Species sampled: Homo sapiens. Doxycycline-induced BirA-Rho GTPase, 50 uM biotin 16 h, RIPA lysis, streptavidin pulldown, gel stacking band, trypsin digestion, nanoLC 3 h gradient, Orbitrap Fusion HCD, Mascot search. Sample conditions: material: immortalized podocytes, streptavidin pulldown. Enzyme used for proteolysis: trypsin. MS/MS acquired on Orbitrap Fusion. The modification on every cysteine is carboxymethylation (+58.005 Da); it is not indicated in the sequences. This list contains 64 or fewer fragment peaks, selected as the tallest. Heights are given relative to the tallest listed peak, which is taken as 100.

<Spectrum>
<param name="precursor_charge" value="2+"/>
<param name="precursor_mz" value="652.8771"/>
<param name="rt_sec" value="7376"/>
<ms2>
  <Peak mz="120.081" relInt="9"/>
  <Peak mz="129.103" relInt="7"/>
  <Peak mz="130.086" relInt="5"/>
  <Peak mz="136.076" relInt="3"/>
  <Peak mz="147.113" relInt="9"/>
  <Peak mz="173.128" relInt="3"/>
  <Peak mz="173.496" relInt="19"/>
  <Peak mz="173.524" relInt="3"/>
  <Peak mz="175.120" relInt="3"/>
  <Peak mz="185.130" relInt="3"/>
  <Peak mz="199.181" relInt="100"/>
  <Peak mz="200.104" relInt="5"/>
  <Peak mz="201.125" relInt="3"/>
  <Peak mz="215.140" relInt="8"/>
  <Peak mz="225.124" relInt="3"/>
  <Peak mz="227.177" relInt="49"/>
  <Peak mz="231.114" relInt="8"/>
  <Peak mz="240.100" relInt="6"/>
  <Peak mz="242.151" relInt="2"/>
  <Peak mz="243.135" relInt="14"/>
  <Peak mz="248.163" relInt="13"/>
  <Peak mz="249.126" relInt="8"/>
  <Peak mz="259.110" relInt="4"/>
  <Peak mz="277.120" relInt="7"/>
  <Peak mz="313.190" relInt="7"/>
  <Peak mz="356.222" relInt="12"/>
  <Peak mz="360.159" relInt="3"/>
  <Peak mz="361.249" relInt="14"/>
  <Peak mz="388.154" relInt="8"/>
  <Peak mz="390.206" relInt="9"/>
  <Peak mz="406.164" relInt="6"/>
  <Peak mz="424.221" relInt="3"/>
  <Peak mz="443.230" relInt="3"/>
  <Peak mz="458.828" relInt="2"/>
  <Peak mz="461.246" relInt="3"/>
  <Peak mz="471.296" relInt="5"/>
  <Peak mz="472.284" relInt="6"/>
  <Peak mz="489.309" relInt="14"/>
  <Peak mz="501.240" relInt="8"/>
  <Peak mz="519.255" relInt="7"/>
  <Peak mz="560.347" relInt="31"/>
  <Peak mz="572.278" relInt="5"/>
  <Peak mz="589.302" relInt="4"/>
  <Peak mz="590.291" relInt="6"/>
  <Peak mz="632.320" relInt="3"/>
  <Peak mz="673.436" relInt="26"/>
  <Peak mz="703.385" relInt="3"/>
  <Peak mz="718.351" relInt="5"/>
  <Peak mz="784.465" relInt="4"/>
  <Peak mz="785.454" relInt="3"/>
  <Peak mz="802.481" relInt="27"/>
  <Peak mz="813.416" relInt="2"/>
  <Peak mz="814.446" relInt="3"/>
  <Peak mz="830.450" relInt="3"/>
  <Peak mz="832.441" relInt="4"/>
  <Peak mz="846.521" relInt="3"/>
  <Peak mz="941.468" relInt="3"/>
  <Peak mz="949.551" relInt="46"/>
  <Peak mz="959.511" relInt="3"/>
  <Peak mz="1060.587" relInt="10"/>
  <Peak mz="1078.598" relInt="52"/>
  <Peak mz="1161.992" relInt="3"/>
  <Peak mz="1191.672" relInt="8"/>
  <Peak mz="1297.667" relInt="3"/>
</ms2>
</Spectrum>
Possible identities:
  LLEFELAQLTK (99%)
PTMs: none | Molecular formula: C61H101N13O18 | Precursor error: +0.7 ppm | Matched intensity: 81% | Bond coverage: 10 of 10 | From protein: Rho-associated protein kinase 1 (ROCK1, Q13464) | Protein positions: 820-830 | Taxon: Homo sapiens | Observed mass: 1303.740 Da
Assigned peaks: imm. F at 120.081, y1-H2O at 129.103, y1-NH3 at 130.086, y1 at 147.113, internal LA at 185.130, a2 at 199.181, internal AQ at 200.104, internal LT at 215.140, internal LE-H2O at 225.124, b2 at 227.177, internal QL at 242.151, internal LE at 243.135, y2 at 248.163, internal EF-CO at 249.126, internal EF-H2O at 259.110, internal EF at 277.120, internal LAQ at 313.190, b3 at 356.222, y3 at 361.249, internal EFE-H2O at 388.154, internal LEF at 390.206, internal EFE at 406.164, internal FELA at 461.246, y4-H2O at 471.296, y4-NH3 at 472.284, y4 at 489.309, y5 at 560.347, b5 at 632.320, y6 at 673.436, y7-H2O at 784.465, y7-NH3 at 785.454, y7 at 802.481, y8 at 949.551, y9-H2O at 1060.587, y9 at 1078.598, y10 at 1191.672